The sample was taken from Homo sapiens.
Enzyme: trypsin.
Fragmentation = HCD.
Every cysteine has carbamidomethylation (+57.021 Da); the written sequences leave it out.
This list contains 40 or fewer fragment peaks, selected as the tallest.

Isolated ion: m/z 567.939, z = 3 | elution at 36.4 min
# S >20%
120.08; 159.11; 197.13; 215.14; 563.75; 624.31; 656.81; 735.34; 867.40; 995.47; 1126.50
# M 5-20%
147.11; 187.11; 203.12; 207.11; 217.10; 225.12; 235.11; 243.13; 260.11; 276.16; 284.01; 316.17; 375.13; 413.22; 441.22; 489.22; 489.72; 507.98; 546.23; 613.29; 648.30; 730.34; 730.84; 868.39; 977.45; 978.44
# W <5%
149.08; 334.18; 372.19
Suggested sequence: ELFSVMQDQPNHEK (99%)
Molecular formula: C73H112N20O25S
Monoisotopic mass: 1700.7828 Da
Bonds covered: 10 of 13
Source protein: Deuterosome assembly protein 1 (DEUP1, Q05D60)
Order not shown by the fragments: E1-L2, D8-Q9, P10-N11
Ions assigned: imm F (120.08) | y1 (147.11) | internal SV-CO (159.11) | internal SV (187.11) | y3 2+ (207.11) | a2 (215.14) | internal FS-H2O (217.10) | b2-H2O (225.12) | internal FS (235.11) | b2 (243.13) | internal MQ (260.11) | y2 (276.16) | internal FSV-H2O (316.17) | internal FSV (334.18) | b3-H2O (372.19) | internal MQD (375.13) | y3 (413.22) | y8-H2O 2+ (489.22) | y8-NH3 2+ (489.72) | y9 2+ (563.75) | y10 2+ (613.29) | y5 (624.31) | y11-NH3 2+ (648.30) | y11 2+ (656.81) | y12 2+ (730.34) | y6-NH3 (735.34) | y7 (867.40) | y8-H2O (977.45) | y8-NH3 (978.44) | y8 (995.47) | y9 (1126.50)